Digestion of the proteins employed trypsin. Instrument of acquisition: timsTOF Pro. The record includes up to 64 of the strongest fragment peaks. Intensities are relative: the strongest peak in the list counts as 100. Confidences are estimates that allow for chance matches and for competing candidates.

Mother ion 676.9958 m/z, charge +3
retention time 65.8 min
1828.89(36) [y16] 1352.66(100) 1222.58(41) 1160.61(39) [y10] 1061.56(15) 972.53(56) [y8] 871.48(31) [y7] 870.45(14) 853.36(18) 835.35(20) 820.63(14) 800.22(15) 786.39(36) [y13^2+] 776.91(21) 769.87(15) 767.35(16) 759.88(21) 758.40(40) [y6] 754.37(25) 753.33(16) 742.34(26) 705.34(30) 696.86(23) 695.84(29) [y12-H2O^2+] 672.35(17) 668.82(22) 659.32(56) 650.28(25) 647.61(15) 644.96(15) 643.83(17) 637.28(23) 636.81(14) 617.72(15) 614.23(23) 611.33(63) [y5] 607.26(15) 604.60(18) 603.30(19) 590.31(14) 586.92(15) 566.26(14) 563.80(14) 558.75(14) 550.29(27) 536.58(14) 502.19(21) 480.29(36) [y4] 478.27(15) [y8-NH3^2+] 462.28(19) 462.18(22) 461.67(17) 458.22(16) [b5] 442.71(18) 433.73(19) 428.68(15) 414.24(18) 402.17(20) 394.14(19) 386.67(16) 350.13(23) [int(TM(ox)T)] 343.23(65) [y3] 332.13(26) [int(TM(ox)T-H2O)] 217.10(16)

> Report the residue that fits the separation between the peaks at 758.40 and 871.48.
The two peaks differ by 113.08; this matches leucine or isoleucine (L/I), residue mass 113.08.

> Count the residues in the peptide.
It contains 18 residues.

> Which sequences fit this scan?
EASGLYTM(ox)TSTLFMHPVK - near certain

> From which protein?
Ig-like domain-containing protein (A0A8C1R8Q8, Cyprinus carpio), residues 203 to 220 (other genes whose proteins hold it: 6).

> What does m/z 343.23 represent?
m/z 343.23 represents y3, namely the last 3 residues (PVK), charge 1+.

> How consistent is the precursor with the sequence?
A theoretical m/z of 676.9972 puts the error at -2.0 ppm.

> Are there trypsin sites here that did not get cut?
Missed cleavages: none.